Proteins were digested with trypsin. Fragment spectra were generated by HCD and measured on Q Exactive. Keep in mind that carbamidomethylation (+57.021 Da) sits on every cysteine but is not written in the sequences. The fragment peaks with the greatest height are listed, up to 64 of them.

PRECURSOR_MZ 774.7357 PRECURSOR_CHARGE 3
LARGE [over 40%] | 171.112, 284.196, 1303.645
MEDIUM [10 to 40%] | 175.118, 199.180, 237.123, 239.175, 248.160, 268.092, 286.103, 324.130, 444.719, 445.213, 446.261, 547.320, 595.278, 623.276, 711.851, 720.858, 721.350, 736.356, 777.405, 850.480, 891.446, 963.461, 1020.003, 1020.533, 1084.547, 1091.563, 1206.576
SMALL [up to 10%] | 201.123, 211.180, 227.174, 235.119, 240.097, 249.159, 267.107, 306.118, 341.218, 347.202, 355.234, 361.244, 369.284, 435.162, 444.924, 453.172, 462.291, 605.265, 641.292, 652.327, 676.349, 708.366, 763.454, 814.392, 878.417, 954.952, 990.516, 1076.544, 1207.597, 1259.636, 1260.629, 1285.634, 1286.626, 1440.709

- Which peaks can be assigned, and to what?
  y1 (175.118), y3 (347.202), y5 (547.320), y7 (777.405), y8 (891.446), y9 (990.516), y10 (1091.563), y12 (1303.645), y12^2 (652.327), y13 (1440.709), y13^2 (720.858), y16^2 (878.417), y18^2 (963.461), y19^2 (1020.003), y20^2 (1076.544), b2 (171.112), b3 (284.196), y12-H2O (1285.634), y12-NH3 (1286.626), y13-H2O^2 (711.851), y18-NH3^2 (954.952), int LL-CO (199.180), int TV (201.123), int LL (227.174), int HP (235.119), int EH (267.107), int GEH-H2O (306.118), int GEH (324.130), int EGEH (453.172)

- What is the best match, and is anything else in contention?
  AVLLGLEGEHPDTVNTETVATR, near certain, 99%